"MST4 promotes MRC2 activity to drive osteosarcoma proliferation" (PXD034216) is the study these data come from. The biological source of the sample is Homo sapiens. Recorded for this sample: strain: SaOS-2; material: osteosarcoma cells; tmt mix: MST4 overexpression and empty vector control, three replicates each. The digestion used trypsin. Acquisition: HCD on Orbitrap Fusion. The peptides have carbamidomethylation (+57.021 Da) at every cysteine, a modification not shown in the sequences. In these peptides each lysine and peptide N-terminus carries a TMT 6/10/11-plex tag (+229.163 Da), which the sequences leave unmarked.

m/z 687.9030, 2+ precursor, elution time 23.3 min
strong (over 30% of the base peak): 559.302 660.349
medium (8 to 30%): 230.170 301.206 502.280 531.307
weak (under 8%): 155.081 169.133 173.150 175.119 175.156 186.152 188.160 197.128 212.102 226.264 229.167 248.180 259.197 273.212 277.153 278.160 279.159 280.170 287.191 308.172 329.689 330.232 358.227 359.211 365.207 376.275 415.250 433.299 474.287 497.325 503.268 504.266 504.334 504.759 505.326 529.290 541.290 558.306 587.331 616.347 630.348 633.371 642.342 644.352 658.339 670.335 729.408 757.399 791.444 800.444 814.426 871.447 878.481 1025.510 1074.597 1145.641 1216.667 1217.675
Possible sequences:
1) APVSGTQEK, 90%
PTMs: only the fixed ones
Calculated mass: 1373.7920 Da
Error: -0.4 ppm
Share of listed intensity explained: 19%
Backbone bonds with an ion: 5 of 8
Source protein: RAF proto-oncogene serine/threonine-protein kinase (RAF1, P04049)
Residues: 319-327
Protein's organism: Homo sapiens
Assigned peaks: tag ion at 230.170 | a1+ at 273.212 | b1+ at 301.206 | y1+ at 376.275 | b3+ at 497.325 | y8-NH3++ at 529.290 | y3-NH3+ at 616.347 | y3+ at 633.371 | y5+ at 791.444 | y6+ at 878.481 | y8+ at 1074.597